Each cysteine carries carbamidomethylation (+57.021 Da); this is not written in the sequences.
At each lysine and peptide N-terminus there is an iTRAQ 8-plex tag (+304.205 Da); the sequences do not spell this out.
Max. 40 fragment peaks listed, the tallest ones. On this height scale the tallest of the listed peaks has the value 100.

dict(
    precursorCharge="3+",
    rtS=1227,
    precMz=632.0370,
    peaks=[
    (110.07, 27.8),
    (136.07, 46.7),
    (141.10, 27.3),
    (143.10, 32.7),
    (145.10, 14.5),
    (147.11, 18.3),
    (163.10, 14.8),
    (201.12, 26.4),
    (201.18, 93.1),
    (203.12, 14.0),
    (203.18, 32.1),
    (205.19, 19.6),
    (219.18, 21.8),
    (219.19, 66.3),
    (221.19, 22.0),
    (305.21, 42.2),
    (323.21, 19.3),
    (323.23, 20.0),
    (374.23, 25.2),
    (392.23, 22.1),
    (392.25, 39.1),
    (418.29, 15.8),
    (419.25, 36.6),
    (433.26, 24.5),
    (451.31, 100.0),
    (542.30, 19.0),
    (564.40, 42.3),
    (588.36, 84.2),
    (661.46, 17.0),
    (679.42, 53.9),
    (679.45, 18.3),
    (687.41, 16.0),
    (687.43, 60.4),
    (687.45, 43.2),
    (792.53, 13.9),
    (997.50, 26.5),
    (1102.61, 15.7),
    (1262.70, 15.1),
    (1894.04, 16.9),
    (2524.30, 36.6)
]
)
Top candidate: SPVVVDSNIDLK
Est. probability: 99%
Elemental formula: C70[13C]14H144N20[15N]2O26
Monoisotopic mass: 1893.1033 Da
Error: -7.4 ppm
Explained intensity: 35%
Backbone bonds with an ion: 7 of 11
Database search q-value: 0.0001
Precursor neutral mass: 1893.089 Da
What each peak is:
  451.31 y1
  588.36 b3
  687.43 b4
  679.42 y3
  564.40 y2
  305.21 whole tag
  392.25 b1
  1102.61 b8
  792.53 y4

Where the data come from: Source organism: Arachis hypogaea. The sample: run type: fraction series; material: shell; extract: high-pH reversed-phase peptide fraction; itraq channels: mixed treatment conditions. The proteins were cleaved with trypsin. Mass spectrometer used: TripleTOF 5600.